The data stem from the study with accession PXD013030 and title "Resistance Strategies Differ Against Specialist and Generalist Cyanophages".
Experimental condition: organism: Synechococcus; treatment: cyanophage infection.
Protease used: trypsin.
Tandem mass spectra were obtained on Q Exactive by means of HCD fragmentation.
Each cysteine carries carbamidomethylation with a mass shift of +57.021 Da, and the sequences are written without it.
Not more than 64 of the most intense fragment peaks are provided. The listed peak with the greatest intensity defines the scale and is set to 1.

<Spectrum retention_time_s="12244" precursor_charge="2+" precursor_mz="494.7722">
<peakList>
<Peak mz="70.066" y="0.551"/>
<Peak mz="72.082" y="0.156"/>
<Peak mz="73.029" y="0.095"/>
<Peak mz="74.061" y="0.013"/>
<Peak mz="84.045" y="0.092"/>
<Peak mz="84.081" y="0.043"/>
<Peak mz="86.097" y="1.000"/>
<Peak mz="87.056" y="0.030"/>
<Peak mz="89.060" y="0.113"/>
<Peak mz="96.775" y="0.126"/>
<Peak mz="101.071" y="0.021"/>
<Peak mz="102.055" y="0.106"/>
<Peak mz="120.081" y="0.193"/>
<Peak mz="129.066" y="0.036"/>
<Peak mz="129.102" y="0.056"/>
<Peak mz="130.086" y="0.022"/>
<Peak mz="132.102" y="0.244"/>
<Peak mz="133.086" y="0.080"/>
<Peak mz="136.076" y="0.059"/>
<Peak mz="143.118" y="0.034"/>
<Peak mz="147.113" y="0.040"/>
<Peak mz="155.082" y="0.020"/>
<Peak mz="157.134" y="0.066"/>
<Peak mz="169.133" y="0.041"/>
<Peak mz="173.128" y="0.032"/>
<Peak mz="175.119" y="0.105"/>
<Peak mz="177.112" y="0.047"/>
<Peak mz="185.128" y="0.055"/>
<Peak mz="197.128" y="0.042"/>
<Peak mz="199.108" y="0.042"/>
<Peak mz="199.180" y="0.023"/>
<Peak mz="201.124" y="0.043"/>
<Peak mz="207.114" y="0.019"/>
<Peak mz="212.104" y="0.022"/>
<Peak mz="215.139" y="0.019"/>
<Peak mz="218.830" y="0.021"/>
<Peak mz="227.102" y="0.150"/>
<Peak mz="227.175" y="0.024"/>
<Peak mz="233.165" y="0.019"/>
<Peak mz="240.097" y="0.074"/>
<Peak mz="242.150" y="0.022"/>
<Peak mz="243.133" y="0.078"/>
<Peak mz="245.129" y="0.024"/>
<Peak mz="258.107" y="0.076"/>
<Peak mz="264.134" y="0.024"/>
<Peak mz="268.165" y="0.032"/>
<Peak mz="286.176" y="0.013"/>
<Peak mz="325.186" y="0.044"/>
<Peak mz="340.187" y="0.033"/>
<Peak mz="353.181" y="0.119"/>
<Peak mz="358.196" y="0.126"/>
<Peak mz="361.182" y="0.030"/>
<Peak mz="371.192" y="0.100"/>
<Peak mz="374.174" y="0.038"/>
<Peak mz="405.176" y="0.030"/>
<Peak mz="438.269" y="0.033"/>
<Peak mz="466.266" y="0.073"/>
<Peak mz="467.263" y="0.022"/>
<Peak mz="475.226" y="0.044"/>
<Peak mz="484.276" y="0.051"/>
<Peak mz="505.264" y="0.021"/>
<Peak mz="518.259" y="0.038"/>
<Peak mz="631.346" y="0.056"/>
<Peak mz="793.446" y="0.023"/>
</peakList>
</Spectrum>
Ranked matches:
1. EQIIFPEI, fair, 70%
2. EQIIFPEL, speculative, 15%
3. EQLIFPEI, speculative, 15%
Observed mass: 987.530 Da
Fragment matches (top candidate):
y1 132.102
y3 358.196
y4 505.264
b2 258.107
b3 371.192
b4 484.276
b5 631.346
y2-H2O 243.133
y3-H2O 340.187
b2-H2O 240.097
b3-H2O 353.181
b4-H2O 466.266
a1 102.055
internal-PE-CO 199.108
internal-II-CO 199.180
internal-PE 227.102
internal-II 227.175
internal-QI 242.150
internal-FP 245.129
internal-FPE 374.174
Imm-P 70.066
Imm-E-H2O 84.045
Imm-L/I 86.097
Imm-Q 101.071
Imm-F 120.081